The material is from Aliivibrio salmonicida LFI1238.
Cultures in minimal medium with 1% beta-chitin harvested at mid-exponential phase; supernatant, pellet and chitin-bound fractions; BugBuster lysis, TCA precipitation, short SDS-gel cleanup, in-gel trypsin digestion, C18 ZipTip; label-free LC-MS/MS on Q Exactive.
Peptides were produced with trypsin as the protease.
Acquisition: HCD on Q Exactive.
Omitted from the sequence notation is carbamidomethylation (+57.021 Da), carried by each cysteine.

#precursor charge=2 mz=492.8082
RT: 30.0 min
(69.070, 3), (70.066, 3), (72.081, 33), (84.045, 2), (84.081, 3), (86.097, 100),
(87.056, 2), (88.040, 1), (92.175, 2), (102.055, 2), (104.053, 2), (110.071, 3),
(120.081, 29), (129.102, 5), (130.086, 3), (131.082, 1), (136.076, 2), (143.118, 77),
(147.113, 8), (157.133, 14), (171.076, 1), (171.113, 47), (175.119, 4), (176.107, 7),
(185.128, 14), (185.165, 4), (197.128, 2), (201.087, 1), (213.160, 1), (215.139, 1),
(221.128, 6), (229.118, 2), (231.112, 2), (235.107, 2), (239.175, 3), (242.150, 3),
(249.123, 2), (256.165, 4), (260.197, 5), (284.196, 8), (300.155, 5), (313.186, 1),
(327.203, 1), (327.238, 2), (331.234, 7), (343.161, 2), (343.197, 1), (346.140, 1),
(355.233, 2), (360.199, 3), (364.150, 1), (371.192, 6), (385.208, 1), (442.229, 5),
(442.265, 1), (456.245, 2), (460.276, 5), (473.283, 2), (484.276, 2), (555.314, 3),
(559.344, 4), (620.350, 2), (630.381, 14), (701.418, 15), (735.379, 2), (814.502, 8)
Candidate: AVIAAVEALK (prob. 0.99)
Mods: none
Calculated mass: 983.6015 Da
Precursor mass error: +0.3 ppm
Intensity explained: 80%
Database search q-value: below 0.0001
Precursor neutral mass: 983.602 Da
Order not shown by the fragments: A1-V2
Marked peaks:
y1 147.113
y2 260.197
y3 331.234
y4 460.276
y5 559.344
y6 630.381
y7 701.418
y8 814.502
b2 171.113
b3 284.196
b4 355.233
y1-H2O 129.102
y1-NH3 130.086
y4-H2O 442.265
a2 143.118
a4 327.238
int(IA-CO) 157.133
int(IA) 185.128
int(VI-CO) 185.165
int(EA) 201.087
int(VI) 213.160
int(VE) 229.118
int(AAV) 242.150
int(IAA) 256.165
int(AVE) 300.155
int(AAVE) 371.192
Imm-V 72.081
Imm-E-H2O 84.045
Imm-K-NH3 84.081
Imm-L/I 86.097
Imm-E 102.055